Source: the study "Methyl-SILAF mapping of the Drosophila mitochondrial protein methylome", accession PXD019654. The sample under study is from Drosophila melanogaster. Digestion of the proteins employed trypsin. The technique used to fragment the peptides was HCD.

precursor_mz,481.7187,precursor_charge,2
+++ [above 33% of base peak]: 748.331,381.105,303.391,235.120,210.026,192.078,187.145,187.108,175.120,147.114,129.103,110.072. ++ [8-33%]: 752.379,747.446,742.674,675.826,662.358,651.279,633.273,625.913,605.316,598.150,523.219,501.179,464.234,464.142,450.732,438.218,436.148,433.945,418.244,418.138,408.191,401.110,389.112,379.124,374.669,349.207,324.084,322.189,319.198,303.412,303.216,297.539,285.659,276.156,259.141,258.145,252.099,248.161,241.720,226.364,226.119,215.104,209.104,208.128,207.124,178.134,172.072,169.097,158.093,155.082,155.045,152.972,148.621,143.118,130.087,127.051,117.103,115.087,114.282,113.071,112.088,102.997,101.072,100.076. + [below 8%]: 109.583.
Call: VDPQDC(+57.02)TK [0.99]
Monoisotopic mass: 961.4175 Da | Precursor mass error: +5.6 ppm | Share of listed intensity explained: 29% | Bond coverage: 6 of 7 | Measured neutral mass: 961.423 Da | Order not fixed by the main ion series: V1-D2
Annotated peaks:
ion	m/z
y1	147.114
y2	248.161
y3	408.191
y4	523.219
y5	651.279
y6	748.331
y6²⁺	374.669
b2	215.104
y1-H2O	129.103
y1-NH3	130.087
y5-H2O	633.273
a2	187.108
internal PQDC(+57.02)	501.179
Q immonium	101.072